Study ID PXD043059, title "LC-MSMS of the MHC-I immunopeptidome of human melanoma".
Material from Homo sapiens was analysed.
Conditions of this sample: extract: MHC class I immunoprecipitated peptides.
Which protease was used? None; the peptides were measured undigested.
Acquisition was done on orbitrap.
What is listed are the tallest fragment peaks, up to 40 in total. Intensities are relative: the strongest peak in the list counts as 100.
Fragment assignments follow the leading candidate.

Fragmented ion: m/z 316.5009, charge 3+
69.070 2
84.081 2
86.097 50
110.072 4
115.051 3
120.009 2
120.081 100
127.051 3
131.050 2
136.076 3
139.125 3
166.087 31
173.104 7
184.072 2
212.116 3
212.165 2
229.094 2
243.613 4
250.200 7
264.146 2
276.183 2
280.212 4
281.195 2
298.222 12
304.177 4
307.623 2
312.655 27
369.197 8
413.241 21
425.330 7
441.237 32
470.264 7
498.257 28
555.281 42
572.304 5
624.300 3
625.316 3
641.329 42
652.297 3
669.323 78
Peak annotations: 166.09 (y1 +F), 304.18 (b2 +RF), 441.24 (b3 +H), 498.26 (b4 +G), 555.28 (b5 +G), 669.32 (b6 +N), 212.12 (b3-H2O^2), 652.30 (b6-NH3), 276.18 (a2), 413.24 (a3), 470.26 (a4), 641.33 (a6), 115.05 (int GG), 229.09 (int GGN), 86.10 (imm(L/I)), 110.07 (imm(H)), 120.08 (imm(F))
Rank 1: RFHGGNLF
Probability: 0.99
PTMs: none
Formula: C44H62N14O10
Theoretical neutral mass: 946.4773 Da
Error: +3.7 ppm
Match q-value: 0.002
Protein match: FAD-linked sulfhydryl oxidase ALR (GFER, P55789)
Taxon: Homo sapiens
Order not shown by the fragments: R1-F2